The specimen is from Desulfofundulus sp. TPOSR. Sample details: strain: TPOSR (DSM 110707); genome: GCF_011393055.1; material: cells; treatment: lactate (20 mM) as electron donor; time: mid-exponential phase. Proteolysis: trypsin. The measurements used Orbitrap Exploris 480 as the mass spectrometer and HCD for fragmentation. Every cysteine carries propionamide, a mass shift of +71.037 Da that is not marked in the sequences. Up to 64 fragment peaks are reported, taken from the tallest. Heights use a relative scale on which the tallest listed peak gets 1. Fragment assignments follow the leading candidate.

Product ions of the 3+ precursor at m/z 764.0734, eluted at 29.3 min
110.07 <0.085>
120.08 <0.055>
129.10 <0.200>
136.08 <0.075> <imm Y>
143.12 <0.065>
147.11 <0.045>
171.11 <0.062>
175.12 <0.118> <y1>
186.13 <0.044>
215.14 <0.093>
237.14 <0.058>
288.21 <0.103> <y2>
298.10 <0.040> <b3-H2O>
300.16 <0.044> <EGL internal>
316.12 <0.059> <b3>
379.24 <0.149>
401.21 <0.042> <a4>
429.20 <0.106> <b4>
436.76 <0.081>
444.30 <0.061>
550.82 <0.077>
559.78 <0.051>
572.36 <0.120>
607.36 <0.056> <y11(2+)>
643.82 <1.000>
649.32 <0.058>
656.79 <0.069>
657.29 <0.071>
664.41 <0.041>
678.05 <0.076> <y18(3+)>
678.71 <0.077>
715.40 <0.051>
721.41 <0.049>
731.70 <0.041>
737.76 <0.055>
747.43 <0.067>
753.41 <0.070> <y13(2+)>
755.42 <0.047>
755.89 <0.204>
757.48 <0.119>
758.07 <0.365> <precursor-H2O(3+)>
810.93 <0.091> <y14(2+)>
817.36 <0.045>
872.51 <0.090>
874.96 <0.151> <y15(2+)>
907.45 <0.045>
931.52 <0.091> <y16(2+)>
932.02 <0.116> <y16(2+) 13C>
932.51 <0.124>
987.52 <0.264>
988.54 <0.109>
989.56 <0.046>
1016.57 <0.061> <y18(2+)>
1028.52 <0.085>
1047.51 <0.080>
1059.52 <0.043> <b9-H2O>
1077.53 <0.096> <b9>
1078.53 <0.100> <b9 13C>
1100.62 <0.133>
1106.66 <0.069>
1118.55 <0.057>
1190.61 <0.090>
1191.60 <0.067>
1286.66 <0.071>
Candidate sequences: {"EEGLIKDYEVIDDGKQGIIR": "moderate, 70%", "EEGLIKDYEIVDDGKQGIIR": "very low, 20%"}
The peaks leave doubt about the order of one residue pair.